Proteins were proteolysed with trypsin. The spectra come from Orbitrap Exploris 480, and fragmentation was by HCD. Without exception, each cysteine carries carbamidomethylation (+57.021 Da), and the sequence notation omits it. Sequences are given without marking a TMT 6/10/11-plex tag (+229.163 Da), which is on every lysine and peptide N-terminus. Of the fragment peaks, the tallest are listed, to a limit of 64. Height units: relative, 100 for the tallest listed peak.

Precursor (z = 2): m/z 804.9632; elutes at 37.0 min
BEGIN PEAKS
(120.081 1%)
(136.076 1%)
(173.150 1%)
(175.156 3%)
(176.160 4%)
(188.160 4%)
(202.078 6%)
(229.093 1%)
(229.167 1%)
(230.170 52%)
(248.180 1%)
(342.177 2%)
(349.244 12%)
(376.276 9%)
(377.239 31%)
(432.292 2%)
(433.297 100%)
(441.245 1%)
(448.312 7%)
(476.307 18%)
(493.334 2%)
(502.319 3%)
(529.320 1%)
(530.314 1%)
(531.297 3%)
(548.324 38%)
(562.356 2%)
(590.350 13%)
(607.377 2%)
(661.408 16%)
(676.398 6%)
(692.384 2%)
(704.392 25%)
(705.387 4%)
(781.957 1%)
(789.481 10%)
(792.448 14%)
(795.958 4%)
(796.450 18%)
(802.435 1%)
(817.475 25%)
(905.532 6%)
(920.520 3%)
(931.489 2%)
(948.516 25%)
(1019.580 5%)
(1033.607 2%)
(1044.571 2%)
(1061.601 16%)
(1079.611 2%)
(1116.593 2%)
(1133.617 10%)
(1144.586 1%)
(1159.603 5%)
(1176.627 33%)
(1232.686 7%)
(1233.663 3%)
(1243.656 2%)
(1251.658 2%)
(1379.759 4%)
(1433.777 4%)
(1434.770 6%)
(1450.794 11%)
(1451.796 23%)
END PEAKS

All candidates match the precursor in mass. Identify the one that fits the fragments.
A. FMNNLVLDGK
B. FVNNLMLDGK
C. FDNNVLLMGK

FVNNLMLDGK, option B. The counts of b and y ions that match are 10 for A, 17 for B and 7 for C.

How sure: 0.99
Assignments:
y2	433.297
tag ion	230.170
y3	548.324
b8	1176.627
b1	377.239
b6	948.516
b5	817.475
b4	704.392
precursor-NH3++	796.450
b2	476.307
y4	661.408
b7	1061.601
y5	792.448
b3	590.350
a1	349.244
a5	789.481
y8	1133.617
y1	376.276
y9	1232.686
a2	448.312
a4	676.398
y6	905.532
y7	1019.580
b8-NH3	1159.603
precursor-H2O++	795.958
a6	920.520
y3-NH3	531.297
b6-NH3	931.489
a7	1033.607
a3	562.356
internal NNL	342.177
b7-NH3	1044.571
y8-NH3	1116.593
y3-H2O	530.314
internal NN	229.093
Imm-F	120.081
internal VNNL	441.245